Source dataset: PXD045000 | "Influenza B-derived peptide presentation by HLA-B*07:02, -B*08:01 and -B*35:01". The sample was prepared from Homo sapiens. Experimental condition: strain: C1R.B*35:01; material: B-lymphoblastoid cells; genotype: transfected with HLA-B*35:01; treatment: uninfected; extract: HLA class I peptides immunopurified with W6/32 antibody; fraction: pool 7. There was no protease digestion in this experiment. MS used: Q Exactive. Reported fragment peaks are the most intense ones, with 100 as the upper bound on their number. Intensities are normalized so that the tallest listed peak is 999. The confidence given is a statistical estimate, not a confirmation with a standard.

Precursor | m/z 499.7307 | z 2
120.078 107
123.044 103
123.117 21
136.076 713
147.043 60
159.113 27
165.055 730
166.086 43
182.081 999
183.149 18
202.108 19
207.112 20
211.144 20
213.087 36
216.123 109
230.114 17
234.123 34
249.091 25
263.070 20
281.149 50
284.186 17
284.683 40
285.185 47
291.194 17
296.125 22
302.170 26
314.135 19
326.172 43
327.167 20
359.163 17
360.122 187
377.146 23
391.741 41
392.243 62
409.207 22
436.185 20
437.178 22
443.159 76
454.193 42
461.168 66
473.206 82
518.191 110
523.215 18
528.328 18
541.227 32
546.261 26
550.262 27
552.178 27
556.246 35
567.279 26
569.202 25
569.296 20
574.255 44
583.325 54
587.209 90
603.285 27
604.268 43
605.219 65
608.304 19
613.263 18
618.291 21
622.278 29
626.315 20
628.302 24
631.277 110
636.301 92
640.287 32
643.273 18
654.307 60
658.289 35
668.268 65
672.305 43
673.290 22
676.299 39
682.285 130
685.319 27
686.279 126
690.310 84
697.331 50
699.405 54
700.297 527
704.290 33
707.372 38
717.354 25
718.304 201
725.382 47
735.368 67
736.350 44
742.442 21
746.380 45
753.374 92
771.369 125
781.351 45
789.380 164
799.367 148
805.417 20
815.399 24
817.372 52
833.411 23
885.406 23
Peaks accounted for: y1 at 182.08; immonium Y at 136.08; b7-H2O at 700.30; b7 at 718.30; int. PDM[Oxidation] at 360.12; a8 at 789.38; b8-H2O at 799.37; int. PDM[Oxidation]TG at 518.19; b6 at 631.28; b8-CH4SO at 753.37; a7 at 690.31; b4 at 473.21; int. PDM[Oxidation]T at 461.17; int. PDM[Oxidation]TGS at 605.22; b7-CH4SO at 654.31; b8 at 817.37; y2 at 281.15; b5 at 574.26; b3 at 326.17; int. PD at 213.09; b5-H2O at 556.25; a6 at 603.29; b6-CH4SO at 567.28; a5 at 546.26; int. M[Oxidation]T at 249.09; y6 at 673.29; b4-CH4SO at 409.21; int. DM[Oxidation] at 263.07; b2 at 211.14; a2 at 183.15; b6-H2O at 613.26
Plausible peptides:
* LPDM[Oxidation]TGSVY (0.98)
Formula: C43H67N9O16S
Matched intensity: 53%
Cleavages seen: 7 of 8
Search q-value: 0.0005
Protein: Ubiquitin-associated protein 2 (UBAP2, Q5T6F2)
Protein positions: 1012-1020
Taxon: Homo sapiens
Measured neutral mass: 997.447 Da